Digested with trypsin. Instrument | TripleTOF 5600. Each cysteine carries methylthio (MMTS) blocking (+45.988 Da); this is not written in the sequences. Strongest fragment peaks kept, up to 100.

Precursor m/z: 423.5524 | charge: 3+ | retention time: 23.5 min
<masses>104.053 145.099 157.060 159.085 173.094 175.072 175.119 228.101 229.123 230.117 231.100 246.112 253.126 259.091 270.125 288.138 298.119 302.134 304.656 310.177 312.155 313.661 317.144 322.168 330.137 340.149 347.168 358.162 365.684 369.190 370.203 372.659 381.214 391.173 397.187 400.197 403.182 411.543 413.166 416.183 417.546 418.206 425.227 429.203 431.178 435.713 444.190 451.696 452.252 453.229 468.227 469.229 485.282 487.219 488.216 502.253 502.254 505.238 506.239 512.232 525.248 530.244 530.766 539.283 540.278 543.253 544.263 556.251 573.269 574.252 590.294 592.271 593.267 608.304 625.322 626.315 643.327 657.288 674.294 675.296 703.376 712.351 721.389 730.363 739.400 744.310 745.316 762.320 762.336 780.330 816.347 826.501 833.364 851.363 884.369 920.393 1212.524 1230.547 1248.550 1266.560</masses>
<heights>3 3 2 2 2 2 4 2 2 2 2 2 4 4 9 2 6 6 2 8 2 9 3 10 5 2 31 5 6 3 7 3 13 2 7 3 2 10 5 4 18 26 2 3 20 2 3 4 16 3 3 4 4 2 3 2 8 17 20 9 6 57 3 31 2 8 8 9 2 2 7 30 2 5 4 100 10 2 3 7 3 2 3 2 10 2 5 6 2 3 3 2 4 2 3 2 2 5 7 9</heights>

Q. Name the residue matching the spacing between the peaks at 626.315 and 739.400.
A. The gap comes to 113.085. The residue that fits is leucine or isoleucine (L/I), residue mass 113.084.

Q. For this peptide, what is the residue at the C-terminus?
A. Lysine, written K.

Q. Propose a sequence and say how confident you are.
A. TAEEVLSSAAYK, probability 99%

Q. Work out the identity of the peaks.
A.
mz,ion
145.099,a2
157.060,int. SS-18
173.094,b2
175.072,int. SS
228.101,int. SSA-18
229.123,int. EV
230.117,int. SAA
231.100,int. EE-28
246.112,int. SSA
259.091,int. EE
302.134,b3
304.656,y6-18^2
310.177,y2
313.661,y6^2
317.144,int. SSAA
340.149,int. EEV-18
358.162,int. EEV
370.203,y7^2
381.214,y3
403.182,a4
413.166,b4-18
417.546,p-18^3
429.203,int. AEEV
431.178,b4
452.252,y4
502.253,a5
512.232,b5-18
530.244,b5
539.283,y5
540.278,y5+i
608.304,y6-18
625.322,b6-18
626.315,y6
643.327,b6
712.351,b7-18
721.389,y7-18
730.363,b7
739.400,y7